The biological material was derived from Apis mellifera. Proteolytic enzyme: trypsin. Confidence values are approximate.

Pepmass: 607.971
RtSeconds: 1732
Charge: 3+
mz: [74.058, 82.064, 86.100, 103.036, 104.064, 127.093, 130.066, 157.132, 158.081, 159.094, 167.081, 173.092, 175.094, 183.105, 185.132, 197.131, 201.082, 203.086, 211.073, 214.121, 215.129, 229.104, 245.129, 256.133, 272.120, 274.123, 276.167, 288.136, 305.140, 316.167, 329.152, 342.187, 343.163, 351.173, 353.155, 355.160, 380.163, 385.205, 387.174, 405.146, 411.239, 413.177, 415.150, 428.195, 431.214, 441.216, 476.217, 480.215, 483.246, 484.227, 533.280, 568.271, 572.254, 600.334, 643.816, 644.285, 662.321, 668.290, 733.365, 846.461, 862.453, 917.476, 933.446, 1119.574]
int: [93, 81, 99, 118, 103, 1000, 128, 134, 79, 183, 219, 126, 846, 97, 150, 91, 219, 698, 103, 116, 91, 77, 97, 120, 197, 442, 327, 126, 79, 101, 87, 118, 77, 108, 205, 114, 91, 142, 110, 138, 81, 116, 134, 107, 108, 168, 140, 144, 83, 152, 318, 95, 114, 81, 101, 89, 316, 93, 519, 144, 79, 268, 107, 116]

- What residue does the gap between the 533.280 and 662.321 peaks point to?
  Peak-to-peak difference 129.041; matches glutamate (E), residue mass 129.043.

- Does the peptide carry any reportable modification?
  No, there is none to report.

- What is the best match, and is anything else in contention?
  {"AMAMLANTTAIAEAWTR": "99%"}

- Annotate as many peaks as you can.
  immonium T (74.058), immonium W (159.094), a2 (175.094), b2 (203.086), int AEA (272.120), b3 (274.123), y2 (276.167), int AML (316.167), int AIAE (385.205), y4 (533.280), y12-H2O^2 (643.816), y5 (662.321), y6 (733.365), y7 (846.461), y8 (917.476), y10 (1119.574)

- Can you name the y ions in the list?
  y2, y4, y5, y6, y7, y8 and y10.

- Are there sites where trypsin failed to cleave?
  No site was missed.